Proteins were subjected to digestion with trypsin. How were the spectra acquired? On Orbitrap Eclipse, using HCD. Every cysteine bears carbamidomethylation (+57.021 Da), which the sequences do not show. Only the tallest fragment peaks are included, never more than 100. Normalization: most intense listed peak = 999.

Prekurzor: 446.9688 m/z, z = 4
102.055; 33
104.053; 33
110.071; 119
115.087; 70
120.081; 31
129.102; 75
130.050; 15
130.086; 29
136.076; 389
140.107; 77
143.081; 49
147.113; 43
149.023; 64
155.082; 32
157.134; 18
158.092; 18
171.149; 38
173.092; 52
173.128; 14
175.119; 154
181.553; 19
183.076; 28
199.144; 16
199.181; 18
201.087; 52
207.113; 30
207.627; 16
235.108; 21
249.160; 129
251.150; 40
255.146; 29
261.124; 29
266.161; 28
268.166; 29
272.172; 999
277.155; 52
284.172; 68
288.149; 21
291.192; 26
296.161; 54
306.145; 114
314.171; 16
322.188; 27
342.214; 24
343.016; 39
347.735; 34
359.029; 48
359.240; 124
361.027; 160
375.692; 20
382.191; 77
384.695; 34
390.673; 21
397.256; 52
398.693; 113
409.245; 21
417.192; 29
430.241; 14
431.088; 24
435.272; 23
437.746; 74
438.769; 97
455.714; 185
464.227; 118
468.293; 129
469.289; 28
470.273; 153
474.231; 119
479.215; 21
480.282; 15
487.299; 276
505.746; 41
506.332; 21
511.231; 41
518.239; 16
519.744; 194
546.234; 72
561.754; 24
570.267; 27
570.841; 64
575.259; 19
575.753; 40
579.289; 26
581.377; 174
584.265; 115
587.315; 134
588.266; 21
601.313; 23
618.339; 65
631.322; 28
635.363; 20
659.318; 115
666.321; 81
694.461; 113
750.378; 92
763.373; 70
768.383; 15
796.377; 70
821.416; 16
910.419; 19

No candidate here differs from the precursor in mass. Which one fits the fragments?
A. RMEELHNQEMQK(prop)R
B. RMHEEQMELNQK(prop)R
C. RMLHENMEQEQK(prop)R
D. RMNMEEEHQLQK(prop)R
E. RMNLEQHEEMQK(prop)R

A fits best.

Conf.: good
Annotated peaks: 487.299 -> y3 | 519.744 -> b8++ | 455.714 -> b7++ | 175.119 -> y1 | 470.273 -> y3-NH3 | 359.240 -> y2 | 110.071 -> H immonium | 659.318 -> b5 | 584.265 -> b9++ | 398.693 -> b6++ | 546.234 -> b4 | 796.377 -> b6 | 618.339 -> y4 | 511.231 -> b8-NH3++ | 575.753 -> b9-NH3++ | 104.053 -> M immonium | 102.055 -> E immonium | 417.192 -> b3 | 631.322 -> a5 | 469.289 -> y3-H2O | 342.214 -> y2-NH3 | 601.313 -> y4-NH3 | 288.149 -> b2 | 910.419 -> b7 | 575.259 -> b9-H2O++ | 158.092 -> y1-NH3 | 518.239 -> a4 | 768.383 -> a6